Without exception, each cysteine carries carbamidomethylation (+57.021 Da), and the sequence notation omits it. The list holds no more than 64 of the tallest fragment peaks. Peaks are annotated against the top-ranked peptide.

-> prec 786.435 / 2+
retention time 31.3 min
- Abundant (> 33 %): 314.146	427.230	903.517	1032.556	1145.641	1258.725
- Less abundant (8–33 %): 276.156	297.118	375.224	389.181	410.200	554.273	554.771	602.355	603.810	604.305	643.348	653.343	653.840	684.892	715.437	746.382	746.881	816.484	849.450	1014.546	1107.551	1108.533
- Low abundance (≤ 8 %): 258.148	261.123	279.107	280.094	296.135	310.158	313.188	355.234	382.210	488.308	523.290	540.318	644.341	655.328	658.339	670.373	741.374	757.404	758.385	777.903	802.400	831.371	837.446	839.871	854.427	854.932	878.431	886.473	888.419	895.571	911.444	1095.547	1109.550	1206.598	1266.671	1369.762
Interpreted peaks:
m/z 276.156: y2 +EK
m/z 375.224: y3 +V
m/z 488.308: y4 +L
m/z 602.355: y5 +N
m/z 715.437: y6 +L
m/z 816.484: y7 +T
m/z 903.517: y8 +S
m/z 1032.556: y9 +E
m/z 1145.641: y10 +I
m/z 1258.725: y11 +L
m/z 314.146: b3 +NAQ
m/z 427.230: b4 +L
m/z 540.318: b5 +I
m/z 258.148: y2-H2O
m/z 1014.546: y9-H2O
m/z 1369.762: y12-NH3
m/z 684.892: y12-H2O++
m/z 296.135: b3-H2O
m/z 297.118: b3-NH3
m/z 410.200: b4-NH3
m/z 523.290: b5-NH3
m/z 313.188: int. AQL
m/z 355.234: int. QLI
Suggested sequence: NAQLIESTLNLVEK 99%
Modifications: none
Theoretical neutral mass: 1570.8566 Da
Share of listed intensity explained: 62%
Bond coverage: 10 of 13
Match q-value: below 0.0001
Observed mass: 1570.855 Da

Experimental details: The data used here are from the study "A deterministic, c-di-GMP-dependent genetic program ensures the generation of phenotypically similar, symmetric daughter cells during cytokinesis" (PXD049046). Sample origin: Myxococcus xanthus. The sample: material: cells; treatment: biotin 100 µM and cephalexin 35 µg/ml; time: 4 h; medium: 1% CTT liquid medium; extract: streptavidin enrichment of biotinylated proteins, on-bead tryptic digest. The proteins had been digested by trypsin. Fragment spectra were generated by HCD and measured on Orbitrap Exploris 480.